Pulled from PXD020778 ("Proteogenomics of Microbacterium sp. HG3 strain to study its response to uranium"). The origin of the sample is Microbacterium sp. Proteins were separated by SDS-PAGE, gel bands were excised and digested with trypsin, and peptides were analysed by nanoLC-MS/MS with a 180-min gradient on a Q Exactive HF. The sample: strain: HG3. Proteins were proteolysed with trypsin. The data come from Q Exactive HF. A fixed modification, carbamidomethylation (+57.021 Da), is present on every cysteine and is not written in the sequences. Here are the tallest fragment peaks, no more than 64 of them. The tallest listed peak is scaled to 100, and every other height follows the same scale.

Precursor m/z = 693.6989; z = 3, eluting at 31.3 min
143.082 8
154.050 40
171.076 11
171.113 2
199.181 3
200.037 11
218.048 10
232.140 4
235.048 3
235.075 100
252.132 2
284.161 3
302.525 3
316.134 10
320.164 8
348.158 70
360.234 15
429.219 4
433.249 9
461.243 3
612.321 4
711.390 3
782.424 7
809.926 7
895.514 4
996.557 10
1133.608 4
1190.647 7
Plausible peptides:
- SM(+15.99)IIPAM(+15.99)LGHTIAVHDGRK - 0.99
Molecular formula: C89H151N27O26S2 | Mass error: -0.8 ppm | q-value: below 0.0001 | Residues whose order the peaks leave open: S1-M2, P5-L8, H15-D16, G17-K19
Peak annotations: y3 at 360.234, y5 at 612.321, y6 at 711.390, y7 at 782.424, y8 at 895.514, y9 at 996.557, y10 at 1133.608, y11 at 1190.647, y15++ at 809.926, b2 at 235.075, b3 at 348.158, b4 at 461.243, b2-CH4SO at 171.076, b3-CH4SO at 284.161, a3 at 320.164, a4 at 433.249, int LG at 171.113, int PAM(+15.99) at 316.134, int IPAM(+15.99) at 429.219